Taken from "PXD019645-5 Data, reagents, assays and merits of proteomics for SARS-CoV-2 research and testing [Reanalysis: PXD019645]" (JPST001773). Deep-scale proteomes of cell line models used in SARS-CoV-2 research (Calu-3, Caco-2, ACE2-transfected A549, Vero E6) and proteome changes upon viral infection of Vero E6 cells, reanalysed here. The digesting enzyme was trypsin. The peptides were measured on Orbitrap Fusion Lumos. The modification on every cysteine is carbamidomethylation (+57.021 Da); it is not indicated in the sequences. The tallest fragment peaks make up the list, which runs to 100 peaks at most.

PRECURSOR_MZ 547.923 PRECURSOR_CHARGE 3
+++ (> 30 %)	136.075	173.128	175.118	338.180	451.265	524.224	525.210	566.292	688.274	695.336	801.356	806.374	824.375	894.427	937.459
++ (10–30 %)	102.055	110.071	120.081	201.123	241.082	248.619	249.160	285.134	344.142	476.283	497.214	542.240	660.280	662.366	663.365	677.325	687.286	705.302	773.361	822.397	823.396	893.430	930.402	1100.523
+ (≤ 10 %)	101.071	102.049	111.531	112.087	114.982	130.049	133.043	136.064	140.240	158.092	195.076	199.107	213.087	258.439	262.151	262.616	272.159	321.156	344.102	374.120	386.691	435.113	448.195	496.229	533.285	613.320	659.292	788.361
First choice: QEFHYIEEDLYR, confident
Chemical formula: C75H104N18O24 | Calculated monoisotopic mass: 1640.7471 Da | Bond coverage: 8 of 11 | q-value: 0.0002 | Measured neutral mass: 1640.747 Da
Ions assigned:
a(1)+	101.071
immonium E	102.055
immonium H	110.071
immonium R-NH3	112.087
immonium F	120.081
immonium Y	136.075
y(1)-NH3+	158.092
y(1)+	175.118
b(2)-NH3+	241.082
b(4)-H2O++	262.616
int FH	285.134
y(2)-NH3+	321.156
y(2)+	338.180
int EED	374.120
int FHY	448.195
y(3)+	451.265
b(4)-H2O+	524.224
b(4)-NH3+	525.210
y(4)+	566.292
y(5)-H2O+	677.325
b(5)-H2O+	687.286
b(5)-NH3+	688.274
y(5)+	695.336
b(5)+	705.302
b(6)-NH3+	801.356
y(6)+	824.375
b(7)-NH3+	930.402
y(7)+	937.459
y(8)+	1100.523